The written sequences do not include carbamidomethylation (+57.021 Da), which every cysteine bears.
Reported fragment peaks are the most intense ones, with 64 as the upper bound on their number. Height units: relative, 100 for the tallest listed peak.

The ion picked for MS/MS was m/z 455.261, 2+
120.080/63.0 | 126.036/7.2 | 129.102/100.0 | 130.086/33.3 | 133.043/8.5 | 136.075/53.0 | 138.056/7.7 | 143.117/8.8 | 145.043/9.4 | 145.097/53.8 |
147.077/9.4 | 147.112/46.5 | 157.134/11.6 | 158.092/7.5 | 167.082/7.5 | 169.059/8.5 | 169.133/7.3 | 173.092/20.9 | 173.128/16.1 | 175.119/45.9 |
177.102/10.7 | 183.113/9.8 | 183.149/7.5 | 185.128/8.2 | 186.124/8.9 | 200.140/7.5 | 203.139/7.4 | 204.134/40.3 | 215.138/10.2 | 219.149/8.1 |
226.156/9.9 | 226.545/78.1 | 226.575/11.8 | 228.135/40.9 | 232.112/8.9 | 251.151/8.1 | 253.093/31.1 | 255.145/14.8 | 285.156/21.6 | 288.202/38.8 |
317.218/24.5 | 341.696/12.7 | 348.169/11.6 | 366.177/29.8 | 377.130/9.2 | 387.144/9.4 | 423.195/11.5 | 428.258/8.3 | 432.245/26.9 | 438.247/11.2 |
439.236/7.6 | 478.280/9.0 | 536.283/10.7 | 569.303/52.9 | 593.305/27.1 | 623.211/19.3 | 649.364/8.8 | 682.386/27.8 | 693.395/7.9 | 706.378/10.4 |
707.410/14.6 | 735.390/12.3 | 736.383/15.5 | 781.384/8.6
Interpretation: GGLLHDIGK
Confidence in the match: confident
Calculated mass: 908.5080 Da; Intensity explained: 41%; Backbone bonds with an ion: 6 of 8; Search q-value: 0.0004; Protein's organism: Fervidobacterium pennivorans; Order taken from the database: G1-L3
What each peak is: y1-H2O = 129.102; y5 = 569.303; y1 = 147.112; b3 = 228.135; y2 = 204.134; y1-NH3 = 130.086; int LHD = 366.177; y6 = 682.386; b6 = 593.305; y4 = 432.245; y3 = 317.218; y5^2 = 285.156; y6^2 = 341.696; int HDIG = 423.195; b7 = 706.378; b5 = 478.280; y2-H2O = 186.124; a3 = 200.140

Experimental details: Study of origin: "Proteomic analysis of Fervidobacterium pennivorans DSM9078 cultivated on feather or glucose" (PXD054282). The sample under study is from Fervidobacterium pennivorans DSM 9078. Recorded for this sample: strain: DSM 9078; genome: CP003260. The digesting enzyme was trypsin. Recorded on Orbitrap Exploris 480.